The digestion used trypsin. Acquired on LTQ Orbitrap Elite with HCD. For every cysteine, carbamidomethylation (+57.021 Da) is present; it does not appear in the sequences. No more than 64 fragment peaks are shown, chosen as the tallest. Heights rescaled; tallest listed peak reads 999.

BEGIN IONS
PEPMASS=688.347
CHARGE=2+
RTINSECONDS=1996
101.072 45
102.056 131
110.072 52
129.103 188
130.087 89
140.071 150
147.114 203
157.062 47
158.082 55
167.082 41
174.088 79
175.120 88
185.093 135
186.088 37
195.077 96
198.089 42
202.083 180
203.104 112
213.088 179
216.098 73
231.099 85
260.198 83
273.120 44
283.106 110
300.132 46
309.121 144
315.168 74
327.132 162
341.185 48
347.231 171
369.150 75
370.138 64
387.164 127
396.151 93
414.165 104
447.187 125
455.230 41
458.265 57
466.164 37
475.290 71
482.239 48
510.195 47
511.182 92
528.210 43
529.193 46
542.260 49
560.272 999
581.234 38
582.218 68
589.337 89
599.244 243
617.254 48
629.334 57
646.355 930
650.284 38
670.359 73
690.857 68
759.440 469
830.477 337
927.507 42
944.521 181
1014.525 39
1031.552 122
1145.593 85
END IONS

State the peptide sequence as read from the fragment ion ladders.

Neutral precursor mass: 1374.679 Da, from m/z 688.347 at charge 2+.

Reading the y ions from the C-terminus, with water plus a proton (19.018) as the start:
y1 147.114: +128.096 = K
y2 260.198: +113.084 = L/I
y3 347.231: +87.033 = S
y4 475.290: +128.059 = Q
y5 589.337: +114.047 = N
y6 646.355: +57.018 = G
y7 759.440: +113.085 = L/I
y8 830.477: +71.037 = A
y9 944.521: +114.044 = N
y10 1031.552: +87.031 = S
y11 1145.593: +114.041 = N
Last y -> MH+ (whole peptide): 230.09 = a mass that would fit E + T, or M + V

b series, read from the N-terminus, starting from a proton (1.007):
b2 231.099: +230.092 = a mass that would fit E + T, or M + V
b(n) 617.254: +386.155 = a gap, not read here

The steps fix [230.092 Da]NSNALGNQSLK, where a mass stands for residues that they leave open. Any L could be I.

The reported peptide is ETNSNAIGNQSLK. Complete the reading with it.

230.092: ET, 230.090 by calculation
Peptide mass: 1374.674 Da (calculated).

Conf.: confident
Annotated peaks: 147.114: y1 | 260.198: y2 | 347.231: y3 | 475.290: y4 | 589.337: y5 | 646.355: y6 | 759.440: y7 | 830.477: y8 | 944.521: y9 | 1031.552: y10 | 1145.593: y11 | 231.099: b2 | 617.254: b6 | 129.103: y1-H2O | 130.087: y1-NH3 | 458.265: y4-NH3 | 629.334: y6-NH3 | 315.168: y6-NH3++ | 1014.525: y10-NH3 | 213.088: b2-H2O | 327.132: b3-H2O | 414.165: b4-H2O | 528.210: b5-H2O | 529.193: b5-NH3 | 599.244: b6-H2O | 102.056: a1 | 203.104: a2 | 174.088: int NS-CO | 186.088: int NA | 198.089: int TN-H2O | 202.083: int NS | 216.098: int TN | 273.120: int SNA | 300.132: int GNQ | 387.164: int NSNA | 101.072: immonium Q